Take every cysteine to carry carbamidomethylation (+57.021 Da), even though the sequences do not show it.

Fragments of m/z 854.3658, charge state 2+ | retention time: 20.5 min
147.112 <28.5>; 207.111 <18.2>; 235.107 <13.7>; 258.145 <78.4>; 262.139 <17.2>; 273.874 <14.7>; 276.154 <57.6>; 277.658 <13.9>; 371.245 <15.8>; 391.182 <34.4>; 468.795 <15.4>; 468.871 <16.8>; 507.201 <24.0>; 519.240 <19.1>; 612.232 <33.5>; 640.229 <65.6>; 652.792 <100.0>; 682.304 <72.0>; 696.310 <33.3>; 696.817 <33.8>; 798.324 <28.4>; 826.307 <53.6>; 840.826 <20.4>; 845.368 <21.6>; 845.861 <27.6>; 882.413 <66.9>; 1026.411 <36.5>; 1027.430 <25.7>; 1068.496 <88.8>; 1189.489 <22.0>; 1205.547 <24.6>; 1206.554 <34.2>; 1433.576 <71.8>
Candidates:
1. SNDGEHWTVYQDEK (confidence 99%)
Mods: none | Formula: C73H102N20O28 | Calculated monoisotopic mass: 1706.7172 Da | Matched intensity: 68% | Organism: Homo sapiens | Residues the ladder does not order: S1-D3, G4-E5, T8-V9
Ions assigned: y1 147.112, y2-H2O 258.145, y2 276.154, y3 391.182, y4 519.240, a6 612.232, b6 640.229, y5 682.304, y11++ 696.310, y11++ isotope 696.817, b7 826.307, precursor-H2O++ 845.368, precursor-NH3++ 845.861, y7 882.413, b9 1026.411, y8 1068.496, b10 1189.489, y9 1205.547, y9 isotope 1206.554

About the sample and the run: Source organism: Homo sapiens. The sample: strain: HEK293T; material: virus-like particles; genotype: GAG-eDHFR bait; treatment: methotrexate-linked reversine. Fragmented by HCD.